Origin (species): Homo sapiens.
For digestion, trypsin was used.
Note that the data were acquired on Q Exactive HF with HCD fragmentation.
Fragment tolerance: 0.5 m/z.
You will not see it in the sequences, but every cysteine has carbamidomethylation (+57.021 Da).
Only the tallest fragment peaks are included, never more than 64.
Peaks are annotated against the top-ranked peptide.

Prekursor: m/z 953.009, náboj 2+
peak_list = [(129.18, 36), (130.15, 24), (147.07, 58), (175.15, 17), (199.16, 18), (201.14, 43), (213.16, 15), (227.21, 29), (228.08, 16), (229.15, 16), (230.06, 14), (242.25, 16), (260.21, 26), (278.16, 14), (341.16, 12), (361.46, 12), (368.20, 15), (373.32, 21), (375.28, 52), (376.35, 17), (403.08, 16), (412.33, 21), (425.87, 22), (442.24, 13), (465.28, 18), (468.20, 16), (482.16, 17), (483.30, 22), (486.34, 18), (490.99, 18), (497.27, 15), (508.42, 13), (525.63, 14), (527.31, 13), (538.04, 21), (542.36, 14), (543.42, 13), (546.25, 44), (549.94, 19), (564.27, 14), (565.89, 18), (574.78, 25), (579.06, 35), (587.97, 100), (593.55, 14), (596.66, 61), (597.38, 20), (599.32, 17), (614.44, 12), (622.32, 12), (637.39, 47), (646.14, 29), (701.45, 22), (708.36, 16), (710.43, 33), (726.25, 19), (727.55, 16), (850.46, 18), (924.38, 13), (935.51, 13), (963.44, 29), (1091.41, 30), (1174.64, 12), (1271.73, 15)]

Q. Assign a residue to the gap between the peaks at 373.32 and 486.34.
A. They sit 113.02 apart, and that matches leucine or isoleucine (L/I) (residue mass 113.08).

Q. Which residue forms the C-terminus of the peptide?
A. Lysine [K].

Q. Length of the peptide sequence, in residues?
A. 17 residues in total.

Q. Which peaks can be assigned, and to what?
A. y1 147.07; y2 260.21; y3 373.32; y4 486.34; y5 614.44; b5 542.36; b6 599.32; b8++ 425.87; b9 963.44; b10 1091.41; b10++ 546.25; b13++ 710.43; y1-H2O 129.18; y2-H2O 242.25; y5-NH3 597.38; a7 708.36

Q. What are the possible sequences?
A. {"TSTDHGHNLQTVQLLIK": "99%"}